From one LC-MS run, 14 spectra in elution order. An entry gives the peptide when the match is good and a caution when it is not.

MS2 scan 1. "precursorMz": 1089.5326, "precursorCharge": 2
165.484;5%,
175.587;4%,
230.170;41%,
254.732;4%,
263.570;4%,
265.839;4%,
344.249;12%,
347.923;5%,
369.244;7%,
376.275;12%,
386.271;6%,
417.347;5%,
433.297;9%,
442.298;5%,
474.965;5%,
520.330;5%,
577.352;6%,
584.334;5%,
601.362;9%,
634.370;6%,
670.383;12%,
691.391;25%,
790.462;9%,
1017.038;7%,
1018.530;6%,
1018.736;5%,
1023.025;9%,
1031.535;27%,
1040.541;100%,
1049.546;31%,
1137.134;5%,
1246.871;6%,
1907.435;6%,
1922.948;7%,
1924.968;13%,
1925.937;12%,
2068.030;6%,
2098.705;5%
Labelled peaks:
376.275 → y1
433.297 → y2
520.330 → y3
577.352 → y4
634.370 → y5
691.391 → y6
790.462 → y7
386.271 → b1
601.362 → b3
584.334 → b3-NH3
670.383 → b4-H3PO4
1040.541 → prec-H3PO4²⁺
230.170 → intact tag
Putative peptide: (+229.16)-RTNS(+79.97)TGGSSGSSVGGGSGK(+229.16)
Match confidence: 0.35
Other possibilities: (+229.16)-RTNSTGGS(+79.97)SGSSVGGGSGK(+229.16) (prob. 0.15); (+229.16)-RTNSTGGSS(+79.97)GSSVGGGSGK(+229.16) (prob. 0.15); (+229.16)-RTNSTGGSSGSS(+79.97)VGGGSGK(+229.16) (prob. 0.15)
These differ only in where the modification sits.

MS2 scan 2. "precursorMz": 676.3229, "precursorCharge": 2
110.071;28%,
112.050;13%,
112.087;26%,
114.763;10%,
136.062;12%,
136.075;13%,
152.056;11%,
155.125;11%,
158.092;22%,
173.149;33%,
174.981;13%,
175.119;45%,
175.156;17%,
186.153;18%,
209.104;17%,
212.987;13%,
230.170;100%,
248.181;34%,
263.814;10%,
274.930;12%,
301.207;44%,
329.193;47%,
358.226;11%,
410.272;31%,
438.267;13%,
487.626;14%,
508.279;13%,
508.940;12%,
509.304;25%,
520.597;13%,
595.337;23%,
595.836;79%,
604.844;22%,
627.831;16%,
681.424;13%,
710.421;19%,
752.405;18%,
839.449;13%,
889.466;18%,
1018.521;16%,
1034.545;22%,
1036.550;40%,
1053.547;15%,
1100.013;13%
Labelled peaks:
175.119 → y1
329.193 → y3
301.207 → b1
438.267 → b2
509.304 → b3
158.092 → y1-NH3
410.272 → a2
110.071 → immonium H
112.087 → immonium R-NH3
230.170 → intact tag
Putative peptide: (+229.16)-AHASLM(+15.99)S(+79.97)PGR
Match confidence: 0.70
Other possibilities: (+229.16)-AHAS(+79.97)LM(+15.99)SPGR (prob. 0.30)
These differ only in where the modification sits.
Protein match: Protein NPAT (NPAT, Q14207)

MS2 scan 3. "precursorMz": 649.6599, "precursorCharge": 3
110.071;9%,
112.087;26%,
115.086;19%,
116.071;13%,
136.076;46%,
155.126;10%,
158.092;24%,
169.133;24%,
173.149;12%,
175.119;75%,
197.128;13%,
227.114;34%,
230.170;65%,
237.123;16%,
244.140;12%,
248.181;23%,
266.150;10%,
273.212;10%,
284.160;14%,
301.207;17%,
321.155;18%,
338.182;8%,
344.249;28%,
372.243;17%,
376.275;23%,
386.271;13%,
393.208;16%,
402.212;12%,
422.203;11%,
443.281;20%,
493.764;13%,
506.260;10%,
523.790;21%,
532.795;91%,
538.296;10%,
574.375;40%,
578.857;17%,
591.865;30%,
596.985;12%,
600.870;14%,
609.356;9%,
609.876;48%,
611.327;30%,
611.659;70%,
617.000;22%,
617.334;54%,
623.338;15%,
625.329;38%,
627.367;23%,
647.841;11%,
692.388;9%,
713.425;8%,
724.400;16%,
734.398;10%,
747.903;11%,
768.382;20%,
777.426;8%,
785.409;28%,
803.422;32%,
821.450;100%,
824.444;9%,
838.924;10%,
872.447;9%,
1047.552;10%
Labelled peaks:
175.119 → y1
338.182 → y2
538.296 → y4
625.329 → y5
724.400 → y6
821.450 → y7
532.795 → y9²⁺
386.271 → b1
158.092 → y1-NH3
321.155 → y2-NH3
422.203 → y3-NH3
1047.552 → y9-NH3
523.790 → y9-H2O²⁺
785.409 → b5-H3PO4
393.208 → b5-H3PO4²⁺
872.447 → b6-H3PO4
617.000 → prec-H3PO4³⁺
266.150 → int PVS-H2O
284.160 → int PVS
112.087 → immonium R-NH3
136.076 → immonium Y
230.170 → intact tag
Putative peptide: (+229.16)-RNS(+79.97)TDSRPVSVTYR
Match confidence: 0.50
Other possibilities: (+229.16)-RNST(+79.97)DSRPVSVTYR (prob. 0.25); (+229.16)-RNSTDS(+79.97)RPVSVTYR (prob. 0.20)
These differ only in where the modification sits.
Protein match: WD repeat-containing protein 20 (WDR20, Q8TBZ3)

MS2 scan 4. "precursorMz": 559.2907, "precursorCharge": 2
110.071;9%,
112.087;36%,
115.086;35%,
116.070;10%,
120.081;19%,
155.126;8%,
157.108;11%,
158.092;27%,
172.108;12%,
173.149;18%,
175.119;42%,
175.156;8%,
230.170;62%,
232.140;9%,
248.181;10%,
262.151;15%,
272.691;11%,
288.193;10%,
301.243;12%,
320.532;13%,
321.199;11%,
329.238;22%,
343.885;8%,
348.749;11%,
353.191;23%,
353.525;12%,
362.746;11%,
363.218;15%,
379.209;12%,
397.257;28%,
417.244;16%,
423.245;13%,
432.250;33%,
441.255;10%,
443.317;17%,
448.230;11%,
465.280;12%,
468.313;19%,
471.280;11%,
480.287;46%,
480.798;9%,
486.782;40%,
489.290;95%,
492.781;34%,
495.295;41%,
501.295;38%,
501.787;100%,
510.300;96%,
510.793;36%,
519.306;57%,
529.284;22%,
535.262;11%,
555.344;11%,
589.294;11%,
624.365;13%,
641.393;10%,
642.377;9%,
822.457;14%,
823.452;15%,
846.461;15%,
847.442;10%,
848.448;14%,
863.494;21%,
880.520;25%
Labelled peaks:
175.119 → y1
232.140 → y2
379.209 → y3
329.238 → b1
157.108 → y1-H2O
158.092 → y1-NH3
448.230 → y4-H3PO4
535.262 → y5-H3PO4
468.313 → b2-NH3
555.344 → b3-NH3
641.393 → b4-H3PO4
321.199 → b4-H3PO4²⁺
423.245 → b6-H3PO4²⁺
301.243 → a1
510.300 → prec-H3PO4²⁺
112.087 → immonium R-NH3
120.081 → immonium F
230.170 → intact tag
Putative peptide: (+229.16)-VRSS(+79.97)FGR
Match confidence: 0.98
Other possibilities: n/a
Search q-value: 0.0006 | Protein match: Liprin-beta-1 (PPFIBP1, Q86W92) | Residues whose order the peaks leave open: R2-S4

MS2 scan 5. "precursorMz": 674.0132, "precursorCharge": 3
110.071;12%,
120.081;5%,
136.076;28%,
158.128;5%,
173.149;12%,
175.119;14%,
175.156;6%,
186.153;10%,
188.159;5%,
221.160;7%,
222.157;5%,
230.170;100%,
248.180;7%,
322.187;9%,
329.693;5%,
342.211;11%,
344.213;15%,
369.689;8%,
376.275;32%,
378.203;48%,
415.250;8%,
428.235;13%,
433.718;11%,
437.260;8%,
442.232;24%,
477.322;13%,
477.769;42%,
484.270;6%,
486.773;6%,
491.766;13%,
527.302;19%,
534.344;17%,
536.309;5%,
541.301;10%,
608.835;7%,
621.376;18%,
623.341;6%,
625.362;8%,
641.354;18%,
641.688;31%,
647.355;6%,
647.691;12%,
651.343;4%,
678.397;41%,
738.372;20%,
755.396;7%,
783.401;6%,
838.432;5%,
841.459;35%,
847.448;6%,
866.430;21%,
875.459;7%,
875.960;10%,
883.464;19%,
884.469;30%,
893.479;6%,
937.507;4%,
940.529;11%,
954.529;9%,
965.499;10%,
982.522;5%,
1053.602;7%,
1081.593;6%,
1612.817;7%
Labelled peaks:
376.275 → y1
477.322 → y2
534.344 → y3
621.376 → y4
678.397 → y5
841.459 → y6
940.529 → y7
344.213 → b1
415.250 → b2
484.270 → b3-H3PO4
755.396 → b5-H3PO4
378.203 → b5-H3PO4²⁺
883.464 → b6-H3PO4
442.232 → b6-H3PO4²⁺
982.522 → b7-H3PO4
491.766 → b7-H3PO4²⁺
1081.593 → b8-H3PO4
541.301 → b8-H3PO4²⁺
651.343 → b10-H3PO4²⁺
641.354 → prec-H3PO4³⁺
136.076 → immonium Y
230.170 → intact tag
641.688 → prec-H3PO4³⁺ 13C
Putative peptide: (+229.16)-NAS(+79.97)RDQVVYGSGTK(+229.16)
Match confidence: 0.99
Other possibilities: n/a
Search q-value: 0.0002 | Protein match: Voltage-gated chloride channel TMC4 (TMC4, Q7Z404) | Residues whose order the peaks leave open: S3-V7

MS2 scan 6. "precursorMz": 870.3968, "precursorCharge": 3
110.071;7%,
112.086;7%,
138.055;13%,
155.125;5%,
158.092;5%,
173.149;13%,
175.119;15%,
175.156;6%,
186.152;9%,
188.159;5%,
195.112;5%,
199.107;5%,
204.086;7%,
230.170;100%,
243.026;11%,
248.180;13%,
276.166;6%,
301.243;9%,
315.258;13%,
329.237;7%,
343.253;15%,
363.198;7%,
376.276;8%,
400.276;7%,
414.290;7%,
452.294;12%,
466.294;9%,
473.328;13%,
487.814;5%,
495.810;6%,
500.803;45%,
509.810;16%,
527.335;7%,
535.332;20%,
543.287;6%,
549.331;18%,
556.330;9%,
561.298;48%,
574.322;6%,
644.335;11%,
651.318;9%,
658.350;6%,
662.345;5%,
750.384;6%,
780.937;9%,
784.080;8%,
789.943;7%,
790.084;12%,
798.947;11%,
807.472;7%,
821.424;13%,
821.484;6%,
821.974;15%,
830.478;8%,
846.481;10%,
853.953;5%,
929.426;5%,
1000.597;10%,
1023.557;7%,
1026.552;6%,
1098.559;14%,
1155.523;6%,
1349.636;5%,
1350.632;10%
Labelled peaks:
175.119 → y1
276.166 → y2
363.198 → y3
561.298 → y5
662.345 → y6
343.253 → b1
414.290 → b2
574.322 → b3
466.294 → b4²⁺
158.092 → y1-NH3
543.287 → y5-H2O
644.335 → y6-H2O
1000.597 → b5-H3PO4
500.803 → b5-H3PO4²⁺
549.331 → b6-H3PO4²⁺
315.258 → a1
112.086 → immonium R-NH3
230.170 → intact tag
Putative peptide: (+229.16)-IAC(+57.02)K(+229.16)S(+79.97)PPPES(+79.97)M(+15.99)DTPTSTR
Match confidence: 0.60
Other possibilities: (+229.16)-IAC(+57.02)K(+229.16)S(+79.97)PPPESM(+15.99)DT(+79.97)PTSTR (prob. 0.35)
These differ only in where the modification sits.
Protein match: Proliferation marker protein Ki-67 (MKI67, P46013)

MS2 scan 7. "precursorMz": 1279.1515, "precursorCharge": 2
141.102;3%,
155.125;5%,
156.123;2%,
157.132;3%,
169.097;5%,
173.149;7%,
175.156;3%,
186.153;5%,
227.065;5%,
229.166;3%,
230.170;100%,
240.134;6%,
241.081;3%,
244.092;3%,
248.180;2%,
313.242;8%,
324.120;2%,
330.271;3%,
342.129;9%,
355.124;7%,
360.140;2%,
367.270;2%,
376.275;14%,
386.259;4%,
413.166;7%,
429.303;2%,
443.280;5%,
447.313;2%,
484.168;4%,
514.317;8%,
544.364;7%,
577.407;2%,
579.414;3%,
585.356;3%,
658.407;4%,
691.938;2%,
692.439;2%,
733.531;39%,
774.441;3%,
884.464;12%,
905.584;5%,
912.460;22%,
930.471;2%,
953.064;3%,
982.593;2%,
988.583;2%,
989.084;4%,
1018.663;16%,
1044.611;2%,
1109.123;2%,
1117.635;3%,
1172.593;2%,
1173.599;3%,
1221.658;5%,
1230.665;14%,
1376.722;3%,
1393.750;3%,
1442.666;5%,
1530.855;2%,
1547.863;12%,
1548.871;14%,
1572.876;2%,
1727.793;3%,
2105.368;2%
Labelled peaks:
376.275 → y1
733.531 → y2
905.584 → y4
1018.663 → y5
1547.863 → y10
774.441 → y10²⁺
953.064 → y11²⁺
988.583 → y12²⁺
227.065 → b2-H3PO4
355.124 → b3-H3PO4
484.168 → b4-H3PO4
912.460 → b6-H3PO4
230.170 → intact tag
989.084 → y12²⁺ 13C
1548.871 → y10 13C
Putative peptide: (+42.01)-S(+79.97)DQEAK(+229.16)PSTEDLGDK(+229.16)K(+229.16)
Match confidence: 0.99
Other possibilities: n/a
Protein match: Small ubiquitin-related modifier 1 (SUMO1, P63165) | Residues whose order the peaks leave open: S1-E4, P7-D11, G13-D14

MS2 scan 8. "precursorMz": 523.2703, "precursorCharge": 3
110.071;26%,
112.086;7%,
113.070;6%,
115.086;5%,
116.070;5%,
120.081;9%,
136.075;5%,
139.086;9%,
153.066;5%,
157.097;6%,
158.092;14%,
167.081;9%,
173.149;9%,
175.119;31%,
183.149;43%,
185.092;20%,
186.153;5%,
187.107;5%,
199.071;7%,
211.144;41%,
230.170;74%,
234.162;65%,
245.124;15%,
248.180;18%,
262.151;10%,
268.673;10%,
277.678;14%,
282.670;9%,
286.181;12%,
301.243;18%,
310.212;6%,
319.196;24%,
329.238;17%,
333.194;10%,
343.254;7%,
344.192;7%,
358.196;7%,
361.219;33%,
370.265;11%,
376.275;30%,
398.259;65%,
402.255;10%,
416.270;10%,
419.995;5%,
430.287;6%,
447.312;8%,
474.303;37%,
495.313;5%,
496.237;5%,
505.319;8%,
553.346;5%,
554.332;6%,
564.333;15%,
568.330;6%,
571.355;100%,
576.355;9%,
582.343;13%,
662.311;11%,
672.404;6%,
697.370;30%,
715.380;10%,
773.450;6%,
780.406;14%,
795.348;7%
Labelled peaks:
175.119 → y1
262.151 → y2
361.219 → y3
474.303 → y4
571.355 → y5
286.181 → y5²⁺
672.404 → y6
773.450 → y7
329.238 → b1
496.237 → b2
795.348 → b5
158.092 → y1-NH3
245.124 → y2-NH3
344.192 → y3-NH3
553.346 → y5-H2O
554.332 → y5-NH3
398.259 → b2-H3PO4
495.313 → b3-H3PO4
582.343 → b4-H3PO4
662.311 → b4-H2O
697.370 → b5-H3PO4
301.243 → a1
157.097 → int PS-CO
167.081 → int PS-H2O
183.149 → int PL-CO
185.092 → int PS
187.107 → int VS
211.144 → int PL
310.212 → int PLV
112.086 → immonium R-NH3
230.170 → intact tag
Putative peptide: (+229.16)-VS(+79.97)PSDTTPLVSR
Match confidence: 0.98
Other possibilities: n/a
Protein match: Chromodomain-helicase-DNA-binding protein 8 (CHD8, Q9HCK8) | Residues whose order the peaks leave open: P3-D5

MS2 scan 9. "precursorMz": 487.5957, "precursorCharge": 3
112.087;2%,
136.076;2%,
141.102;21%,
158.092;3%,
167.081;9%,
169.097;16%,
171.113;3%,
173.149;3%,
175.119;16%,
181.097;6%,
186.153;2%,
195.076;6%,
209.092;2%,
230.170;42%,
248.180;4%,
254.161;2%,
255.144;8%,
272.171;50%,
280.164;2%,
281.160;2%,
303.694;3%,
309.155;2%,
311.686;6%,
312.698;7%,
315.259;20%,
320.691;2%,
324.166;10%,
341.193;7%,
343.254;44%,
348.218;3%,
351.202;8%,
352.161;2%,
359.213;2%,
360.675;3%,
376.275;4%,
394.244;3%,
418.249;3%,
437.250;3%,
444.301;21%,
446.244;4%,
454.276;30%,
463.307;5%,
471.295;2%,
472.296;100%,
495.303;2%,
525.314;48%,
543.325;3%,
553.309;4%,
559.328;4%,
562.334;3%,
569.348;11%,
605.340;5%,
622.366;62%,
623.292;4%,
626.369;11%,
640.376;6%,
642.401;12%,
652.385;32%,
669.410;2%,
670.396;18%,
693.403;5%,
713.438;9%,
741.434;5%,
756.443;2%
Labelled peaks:
175.119 → y1
272.171 → y2
623.292 → y5
360.675 → y6²⁺
343.254 → b1
472.296 → b2
569.348 → b3
670.396 → b4
741.434 → b5
158.092 → y1-NH3
254.161 → y2-H2O
255.144 → y2-NH3
341.193 → y3-H3PO4
454.276 → y4-H3PO4
525.314 → y5-H3PO4
622.366 → y6-H3PO4
311.686 → y6-H3PO4²⁺
352.161 → y6-NH3²⁺
693.403 → y7-H3PO4
652.385 → b4-H2O
315.259 → a1
444.301 → a2
642.401 → a4
713.438 → a5
141.102 → int AP-CO
169.097 → int AP
112.087 → immonium R-NH3
230.170 → intact tag
Putative peptide: (+229.16)-LEPTAPALS(+79.97)PR
Match confidence: 0.99
Other possibilities: n/a
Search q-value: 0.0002 | Protein match: LIM domain-containing protein ajuba (AJUBA, Q96IF1) | Residues whose order the peaks leave open: A7-S9

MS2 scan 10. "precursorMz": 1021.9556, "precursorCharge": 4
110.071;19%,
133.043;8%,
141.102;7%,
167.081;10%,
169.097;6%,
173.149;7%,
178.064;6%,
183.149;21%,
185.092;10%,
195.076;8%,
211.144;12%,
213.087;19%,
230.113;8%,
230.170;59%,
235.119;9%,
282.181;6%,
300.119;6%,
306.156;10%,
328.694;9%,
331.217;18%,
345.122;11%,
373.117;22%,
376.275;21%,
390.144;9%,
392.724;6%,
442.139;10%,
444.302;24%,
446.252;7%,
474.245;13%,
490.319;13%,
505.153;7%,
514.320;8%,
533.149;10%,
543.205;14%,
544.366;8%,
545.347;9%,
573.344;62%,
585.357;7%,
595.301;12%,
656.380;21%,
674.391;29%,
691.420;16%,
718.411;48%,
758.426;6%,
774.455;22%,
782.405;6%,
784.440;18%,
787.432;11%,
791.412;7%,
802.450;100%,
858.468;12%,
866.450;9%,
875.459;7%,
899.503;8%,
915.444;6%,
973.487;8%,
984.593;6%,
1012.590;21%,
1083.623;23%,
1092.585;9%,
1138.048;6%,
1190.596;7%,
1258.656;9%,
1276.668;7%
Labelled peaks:
376.275 → y1
490.319 → y2
718.411 → y4
331.217 → b1
444.302 → b2
573.344 → b3
674.391 → b4
802.450 → b5
899.503 → b6
1012.590 → b7
1083.623 → b8
787.432 → y5-H3PO4
858.468 → y6-H3PO4
1092.585 → y8-H3PO4
1276.668 → y10-H3PO4
791.412 → y13-H3PO4²⁺
875.459 → y15-H3PO4²⁺
915.444 → y15-H2O²⁺
656.380 → b4-H2O
784.440 → b5-H2O
545.347 → a3
774.455 → a5
984.593 → a7
141.102 → int AP-CO
167.081 → int PS-H2O
169.097 → int AP
183.149 → int PL-CO
185.092 → int PS
211.144 → int PL
213.087 → int PD
230.113 → int TQ
235.119 → int HP
282.181 → int PLA
306.156 → int PAH
373.117 → int PDC(+57.02)
474.245 → int PAPAH
533.149 → int PDC(+57.02)C(+57.02)
110.071 → immonium H
133.043 → immonium C(cam)
230.170 → intact tag
Putative peptide: (+229.16)-TLETQPLAPDC(+57.02)C(+57.02)PS(+79.97)DQDPAPAHPSPHAS(+79.97)PMNK(+229.16)
Match confidence: 0.90
Other possibilities: (+229.16)-TLETQPLAPDC(+57.02)C(+57.02)PSDQDPAPAHPS(+79.97)PHAS(+79.97)PMNK(+229.16) (prob. 0.05)
These differ only in where the modification sits.
Protein match: Telomerase Cajal body protein 1 (WRAP53, Q9BUR4) | Residues whose order the peaks leave open: P9-S28, P29-M30

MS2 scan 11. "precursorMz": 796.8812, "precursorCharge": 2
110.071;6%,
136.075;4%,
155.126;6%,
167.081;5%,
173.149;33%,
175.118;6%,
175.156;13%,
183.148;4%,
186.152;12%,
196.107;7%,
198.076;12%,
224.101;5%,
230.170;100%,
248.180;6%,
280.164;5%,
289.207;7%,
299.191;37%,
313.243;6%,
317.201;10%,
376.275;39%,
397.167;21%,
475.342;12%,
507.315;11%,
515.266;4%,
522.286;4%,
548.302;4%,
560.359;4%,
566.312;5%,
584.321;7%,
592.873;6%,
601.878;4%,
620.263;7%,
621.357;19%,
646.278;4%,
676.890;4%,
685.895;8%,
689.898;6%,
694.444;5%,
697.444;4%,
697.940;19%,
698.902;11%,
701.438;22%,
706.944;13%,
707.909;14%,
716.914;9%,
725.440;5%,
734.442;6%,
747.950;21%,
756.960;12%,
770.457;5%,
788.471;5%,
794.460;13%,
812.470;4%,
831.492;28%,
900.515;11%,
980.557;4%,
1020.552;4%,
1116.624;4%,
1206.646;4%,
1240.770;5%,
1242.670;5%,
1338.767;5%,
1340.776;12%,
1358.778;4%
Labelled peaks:
376.275 → y1
507.315 → y2
621.357 → y3
734.442 → y4
831.492 → y5
397.167 → b1
900.515 → y6-H3PO4
230.170 → intact tag
Putative peptide: (+229.16)-S(+79.97)PTS(+79.97)PLNMK(+229.16)
Match confidence: 0.95
Other possibilities: n/a
Protein match: SWI/SNF-related matrix-associated actin-dependent regulator of chromatin subfamily A member 1 (SMARCA1, P28370) | Residues whose order the peaks leave open: P2-S4

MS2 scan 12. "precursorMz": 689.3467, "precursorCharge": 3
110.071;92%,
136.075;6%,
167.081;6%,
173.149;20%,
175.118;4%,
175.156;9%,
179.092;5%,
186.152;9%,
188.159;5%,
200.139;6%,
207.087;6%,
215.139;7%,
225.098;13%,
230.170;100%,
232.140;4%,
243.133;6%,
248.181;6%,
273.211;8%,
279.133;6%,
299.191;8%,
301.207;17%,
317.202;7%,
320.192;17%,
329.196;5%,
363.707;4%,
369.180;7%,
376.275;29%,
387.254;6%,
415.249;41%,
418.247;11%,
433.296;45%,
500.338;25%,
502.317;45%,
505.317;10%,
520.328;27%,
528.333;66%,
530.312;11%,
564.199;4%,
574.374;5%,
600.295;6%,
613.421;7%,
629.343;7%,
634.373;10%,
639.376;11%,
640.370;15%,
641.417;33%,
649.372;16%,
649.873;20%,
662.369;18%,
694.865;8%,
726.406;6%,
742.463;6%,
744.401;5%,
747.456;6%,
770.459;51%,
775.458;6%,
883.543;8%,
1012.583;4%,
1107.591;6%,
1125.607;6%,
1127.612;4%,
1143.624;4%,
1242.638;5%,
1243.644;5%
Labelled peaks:
376.275 → y1
433.296 → y2
600.295 → y3
369.180 → y4²⁺
301.207 → b1
415.249 → b2
528.333 → b3
641.417 → b4
770.459 → b5
883.543 → b6
1012.583 → b7
1127.612 → b8
1242.638 → b9
502.317 → y3-H3PO4
639.376 → y4-H3PO4
320.192 → y4-H3PO4²⁺
726.406 → y5-H3PO4
363.707 → y5-H3PO4²⁺
273.211 → a1
387.254 → a2
500.338 → a3
613.421 → a4
742.463 → a5
207.087 → int SH-H2O
215.139 → int IE-CO
225.098 → int SH
243.133 → int IE
110.071 → immonium H
230.170 → intact tag
1243.644 → b9 13C
Putative peptide: (+229.16)-ANLIELEDDSHS(+79.97)GK(+229.16)
Match confidence: 0.98
Other possibilities: n/a
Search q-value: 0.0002 | Protein match: Kinase D-interacting substrate of 220 kDa (KIDINS220, Q9ULH0) | Residues whose order the peaks leave open: none

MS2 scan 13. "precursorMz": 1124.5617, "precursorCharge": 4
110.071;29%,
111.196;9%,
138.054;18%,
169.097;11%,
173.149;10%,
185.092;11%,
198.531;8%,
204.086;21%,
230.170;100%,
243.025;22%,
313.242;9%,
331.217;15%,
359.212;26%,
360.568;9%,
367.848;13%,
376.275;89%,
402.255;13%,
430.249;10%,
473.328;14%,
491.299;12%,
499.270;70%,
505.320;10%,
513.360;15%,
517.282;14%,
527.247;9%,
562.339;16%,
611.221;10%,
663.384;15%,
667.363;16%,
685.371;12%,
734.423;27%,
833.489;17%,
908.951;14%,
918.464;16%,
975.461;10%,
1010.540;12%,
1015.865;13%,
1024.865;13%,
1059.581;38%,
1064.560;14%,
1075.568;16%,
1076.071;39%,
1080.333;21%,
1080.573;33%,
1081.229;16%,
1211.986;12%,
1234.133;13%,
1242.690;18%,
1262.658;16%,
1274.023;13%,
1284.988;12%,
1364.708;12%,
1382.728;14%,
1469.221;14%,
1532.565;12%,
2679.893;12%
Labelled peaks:
376.275 → y1
491.299 → y2
562.339 → y3
663.384 → y4
734.423 → y5
833.489 → y6
1059.581 → y8
359.212 → b1
430.249 → b2
975.461 → b7
499.270 → b3-H3PO4
667.363 → b5-H3PO4
1262.658 → b11-H3PO4
908.951 → b16-H3PO4²⁺
331.217 → a1
402.255 → a2
169.097 → int PA
110.071 → immonium H
230.170 → intact tag
Putative peptide: (+229.16)-EAS(+79.97)PAPLAQGEPGREDLPTRLPALGEAHVS(+79.97)PEVATADK(+229.16)
Match confidence: 0.75
Other possibilities: (+229.16)-EAS(+79.97)PAPLAQGEPGREDLPT(+79.97)RLPALGEAHVSPEVATADK(+229.16) (prob. 0.15)
These differ only in where the modification sits.
Protein match: PHD and RING finger domain-containing protein 1 (PHRF1, Q9P1Y6)

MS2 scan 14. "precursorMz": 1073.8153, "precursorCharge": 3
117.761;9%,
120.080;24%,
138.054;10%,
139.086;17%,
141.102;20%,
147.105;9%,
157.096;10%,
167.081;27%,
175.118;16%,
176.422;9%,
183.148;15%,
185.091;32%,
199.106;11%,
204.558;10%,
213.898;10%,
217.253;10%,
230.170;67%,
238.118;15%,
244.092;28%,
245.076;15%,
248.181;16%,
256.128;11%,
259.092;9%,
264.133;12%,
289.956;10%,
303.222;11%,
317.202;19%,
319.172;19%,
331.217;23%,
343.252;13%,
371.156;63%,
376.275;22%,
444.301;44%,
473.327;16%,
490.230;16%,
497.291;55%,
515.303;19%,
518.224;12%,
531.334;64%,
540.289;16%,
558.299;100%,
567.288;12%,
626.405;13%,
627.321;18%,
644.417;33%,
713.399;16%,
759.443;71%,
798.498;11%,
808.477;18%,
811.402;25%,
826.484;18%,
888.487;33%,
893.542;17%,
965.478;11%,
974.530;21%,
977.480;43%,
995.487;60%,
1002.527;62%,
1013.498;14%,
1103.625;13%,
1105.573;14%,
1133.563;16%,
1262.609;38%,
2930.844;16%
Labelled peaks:
175.118 → y1
319.172 → y3
558.299 → y6
331.217 → b1
444.301 → b2
531.334 → b3
644.417 → b4
759.443 → b5
888.487 → b6
1002.527 → b7
1133.563 → b8
1262.609 → b9
540.289 → y6-H2O
627.321 → y7-H3PO4
811.402 → y9-H3PO4
995.487 → y11-H3PO4
626.405 → b4-H2O
303.222 → a1
974.530 → a7
1105.573 → a8
157.096 → int PS-CO
167.081 → int PS-H2O
185.091 → int PS
199.106 → int PT
238.118 → int PTG-H2O
244.092 → int EN
245.076 → int DE
256.128 → int PTG
371.156 → int PTGD
518.224 → int PTGDF
120.080 → immonium F
230.170 → intact tag
Putative peptide: (+229.16)-TISIDENMEPSPTGDFYPSPSS(+79.97)PAAGSR
Match confidence: 0.95
Other possibilities: n/a
Protein match: Nuclear factor 1 B-type (NFIB, O00712) | Residues whose order the peaks leave open: P10-S22, P23-A25, G26-S27

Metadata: Organism: Homo sapiens. Cells treated with JPH203 for 1 day; proteins digested, TMT-labelled, phosphopeptides enriched by immobilized metal affinity chromatography (IMAC) or whole proteome analysed; fractionated; LC-MS/MS on Q Exactive with MS2-based TMT quantitation. Experimental condition: strain: HuCCT1; material: biliary tract cancer cells; extract: IMAC phosphopeptide enrichment. Peptides were generated by digestion with trypsin. Source instrument: Q Exactive.